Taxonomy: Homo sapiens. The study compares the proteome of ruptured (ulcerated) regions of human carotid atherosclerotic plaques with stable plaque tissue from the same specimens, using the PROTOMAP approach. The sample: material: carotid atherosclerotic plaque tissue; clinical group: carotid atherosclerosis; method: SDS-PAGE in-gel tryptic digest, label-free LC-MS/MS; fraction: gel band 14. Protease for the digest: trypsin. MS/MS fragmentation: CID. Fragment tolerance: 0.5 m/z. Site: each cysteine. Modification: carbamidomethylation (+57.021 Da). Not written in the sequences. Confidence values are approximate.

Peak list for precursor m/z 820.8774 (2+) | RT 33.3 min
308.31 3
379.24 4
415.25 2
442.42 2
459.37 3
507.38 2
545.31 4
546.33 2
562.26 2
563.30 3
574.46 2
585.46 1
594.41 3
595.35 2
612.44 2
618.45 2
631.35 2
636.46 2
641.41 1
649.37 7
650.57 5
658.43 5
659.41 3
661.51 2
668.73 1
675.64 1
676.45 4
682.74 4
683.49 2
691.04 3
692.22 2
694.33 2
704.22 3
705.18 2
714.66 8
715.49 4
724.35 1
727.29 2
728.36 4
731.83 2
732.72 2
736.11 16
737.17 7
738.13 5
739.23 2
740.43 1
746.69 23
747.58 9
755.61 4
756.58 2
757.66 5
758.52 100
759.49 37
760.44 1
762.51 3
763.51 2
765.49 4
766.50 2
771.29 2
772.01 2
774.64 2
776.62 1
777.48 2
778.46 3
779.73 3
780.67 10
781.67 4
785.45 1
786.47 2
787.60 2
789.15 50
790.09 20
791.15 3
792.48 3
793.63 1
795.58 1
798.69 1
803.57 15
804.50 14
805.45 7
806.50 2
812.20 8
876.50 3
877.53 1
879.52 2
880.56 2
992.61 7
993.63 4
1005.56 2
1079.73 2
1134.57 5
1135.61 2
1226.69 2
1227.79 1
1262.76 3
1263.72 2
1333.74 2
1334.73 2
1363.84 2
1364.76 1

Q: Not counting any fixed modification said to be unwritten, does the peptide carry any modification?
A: Modified: yes (oxidation on M11).

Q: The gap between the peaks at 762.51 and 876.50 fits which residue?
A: Here the gap is 113.99, a match for asparagine (N) with its residue mass of 114.04.

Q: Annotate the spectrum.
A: y3+ +HQM (415.25), y5+ +SM(ox) (649.37), y6+ +L (762.51), y7+ +N (876.50), y9+ +EE (1134.57), y10+ +K (1262.76), y12++ +HA (736.11), b3+ +VAH (308.31), b4+ +A (379.24), b6+ +KE (636.46), b7+ +E (765.49), b8+ +N (879.52), b9+ +L (992.61), b10+ +S (1079.73), b13++ +M(ox)HQ (746.69), y4-NH3+ (545.31), y4-NH3+ iso1 (546.33), b7+ iso1 (766.50), y7+ iso1 (877.53), b8+ iso1 (880.56), b9+ iso1 (993.63), y9+ iso1 (1135.61), y10+ iso1 (1263.72)

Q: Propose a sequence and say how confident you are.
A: VAHAKEENLSM(ox)HQM, 0.99

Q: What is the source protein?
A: Isoform 2 of Tropomyosin alpha-1 chain (TPM1, P09493-2), residues 204 to 217; it is shared, with other genes numbering 1.